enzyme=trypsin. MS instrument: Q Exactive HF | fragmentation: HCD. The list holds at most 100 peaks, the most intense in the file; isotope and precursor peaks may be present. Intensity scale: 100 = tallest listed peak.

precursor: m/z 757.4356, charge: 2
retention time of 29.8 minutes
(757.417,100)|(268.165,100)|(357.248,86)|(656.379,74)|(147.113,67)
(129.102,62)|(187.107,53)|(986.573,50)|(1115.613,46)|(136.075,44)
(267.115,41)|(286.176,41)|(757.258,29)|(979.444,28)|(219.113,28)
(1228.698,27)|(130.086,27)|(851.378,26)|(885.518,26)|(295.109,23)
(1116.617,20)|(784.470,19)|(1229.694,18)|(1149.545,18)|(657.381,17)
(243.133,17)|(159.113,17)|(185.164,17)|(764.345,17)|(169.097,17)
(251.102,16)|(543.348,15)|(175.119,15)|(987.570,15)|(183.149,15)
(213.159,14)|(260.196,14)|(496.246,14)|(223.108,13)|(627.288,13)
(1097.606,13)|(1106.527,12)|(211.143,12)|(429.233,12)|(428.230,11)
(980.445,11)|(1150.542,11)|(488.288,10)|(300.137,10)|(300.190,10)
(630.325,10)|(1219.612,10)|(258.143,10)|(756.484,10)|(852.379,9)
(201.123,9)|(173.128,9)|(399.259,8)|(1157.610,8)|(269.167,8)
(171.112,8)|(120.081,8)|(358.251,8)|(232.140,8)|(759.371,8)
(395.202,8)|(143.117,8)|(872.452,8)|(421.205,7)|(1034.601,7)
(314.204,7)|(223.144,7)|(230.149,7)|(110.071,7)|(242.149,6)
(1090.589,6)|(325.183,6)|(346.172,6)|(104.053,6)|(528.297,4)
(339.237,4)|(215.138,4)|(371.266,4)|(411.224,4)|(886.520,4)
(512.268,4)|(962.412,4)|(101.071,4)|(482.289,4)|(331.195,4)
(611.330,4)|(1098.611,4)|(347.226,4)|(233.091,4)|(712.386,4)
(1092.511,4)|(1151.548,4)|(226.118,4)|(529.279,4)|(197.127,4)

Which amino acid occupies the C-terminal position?
K (lysine).

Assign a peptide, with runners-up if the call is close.
VSVLETTKPAMPLK [99%]

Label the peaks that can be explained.
104.053 [immonium M], 129.102 [y1-H2O], 130.086 [y1-NH3], 147.113 [y1], 159.113 [a2], 169.097 [b2-H2O], 183.149 [int. PL-CO], 185.164 [int. VL-CO], 187.107 [b2], 211.143 [int. PL], 213.159 [int. VL], 215.138 [int. LE-CO], 230.149 [int. TK], 243.133 [int. LE], 260.196 [y2], 268.165 [b3-H2O], 269.167 [b3-H2O isotope], 286.176 [b3], 300.137 [int. PAM], 300.190 [int. SVL], 331.195 [int. TTK], 339.237 [y3-H2O], 357.248 [y3], 358.251 [y3 isotope], 371.266 [a4], 399.259 [b4], 428.230 [int. KPAM], 429.233 [int. SVLE], 488.288 [y4], 528.297 [b5], 611.330 [b6-H2O], 656.379 [y6], 657.381 [y6 isotope], 712.386 [b7-H2O], 784.470 [y7], 885.518 [y8], 886.520 [y8 isotope], 986.573 [y9], 987.570 [y9 isotope], 1097.606 [y10-H2O], 1098.611 [y10-H2O isotope], 1115.613 [y10], 1116.617 [y10 isotope], 1157.610 [b11], 1228.698 [y11], 1229.694 [y11 isotope]

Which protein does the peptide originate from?
DHHA2 domain-containing protein (PCOR1329_LOCUS62080, A0ABN9VZ21, Prorocentrum cordatum), residues 189 to 202; it is shared, with other genes numbering 1.

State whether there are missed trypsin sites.
Count: 0.

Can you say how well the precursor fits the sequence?
The theoretical value, m/z 757.4366, yields a relative error of -1.3 ppm.